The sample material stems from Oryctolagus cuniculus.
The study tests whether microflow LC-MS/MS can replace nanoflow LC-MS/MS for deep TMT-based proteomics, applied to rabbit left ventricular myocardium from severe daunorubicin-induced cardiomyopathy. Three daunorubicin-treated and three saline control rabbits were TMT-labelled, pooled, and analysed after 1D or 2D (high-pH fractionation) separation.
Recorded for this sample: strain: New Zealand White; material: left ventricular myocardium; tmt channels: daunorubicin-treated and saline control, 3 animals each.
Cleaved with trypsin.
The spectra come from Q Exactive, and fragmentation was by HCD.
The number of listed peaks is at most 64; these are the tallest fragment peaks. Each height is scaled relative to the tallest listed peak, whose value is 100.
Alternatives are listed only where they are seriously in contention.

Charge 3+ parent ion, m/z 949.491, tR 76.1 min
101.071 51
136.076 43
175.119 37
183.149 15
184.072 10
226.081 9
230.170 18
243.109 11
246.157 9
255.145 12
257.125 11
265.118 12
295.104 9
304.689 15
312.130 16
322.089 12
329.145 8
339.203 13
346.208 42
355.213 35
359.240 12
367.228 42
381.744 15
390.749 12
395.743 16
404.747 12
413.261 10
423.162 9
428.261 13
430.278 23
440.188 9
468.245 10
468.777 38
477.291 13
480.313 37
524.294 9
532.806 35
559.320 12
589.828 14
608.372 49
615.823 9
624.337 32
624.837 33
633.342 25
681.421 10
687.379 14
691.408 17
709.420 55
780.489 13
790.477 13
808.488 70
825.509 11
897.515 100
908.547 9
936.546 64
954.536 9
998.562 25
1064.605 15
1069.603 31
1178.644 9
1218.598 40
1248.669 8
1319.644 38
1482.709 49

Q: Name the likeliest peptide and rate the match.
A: [TMT6plex]-HLQTVQQNSVYTC[Methylthio]ATPLQEALAR [99%]

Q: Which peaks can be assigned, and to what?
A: 101.07 (imm Q), 136.08 (imm Y), 175.12 (y1), 230.17 (tag ion), 243.11 (internal-QN), 246.16 (y2), 257.13 (internal-QQ), 265.12 (internal-YT), 304.69 (b3++), 322.09 (internal-TC[Methylthio]A), 329.15 (internal-QEA), 339.20 (internal-PLQ), 346.21 (b4-H2O++), 355.21 (b4++), 359.24 (y3), 367.23 (b1), 395.74 (b5-H2O++), 404.75 (b5++), 430.28 (y4), 468.25 (internal-PLQE), 468.78 (b6++), 480.31 (b2), 524.29 (b7-NH3++), 532.81 (b7++), 559.32 (y5), 589.83 (b8++), 608.37 (b3), 624.34 (b9-H2O++), 624.84 (b9-H2O++ 13C), 633.34 (b9++), 681.42 (a4), 687.38 (y6), 691.41 (b4-H2O), 709.42 (b4), 780.49 (a5), 790.48 (b5-H2O), 808.49 (b5), 897.52 (y8), 908.55 (a6), 936.55 (b6), 998.56 (y9), 1064.61 (b7), 1069.60 (y10), 1178.64 (b8), 1218.60 (y11), 1319.64 (y12), 1482.71 (y13)

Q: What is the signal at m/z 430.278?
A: The signal at m/z 430.278 is annotated y4: the last 4 residues (ALAR), charge 1+.

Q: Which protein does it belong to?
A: Kynurenine--oxoglutarate transaminase 3 (KYAT3, A0A5F9CC31), residues 301 to 323.

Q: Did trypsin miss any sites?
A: None present.

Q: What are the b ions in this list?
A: b1, b2, b3, b4, b5, b6, b7, b8 and b9.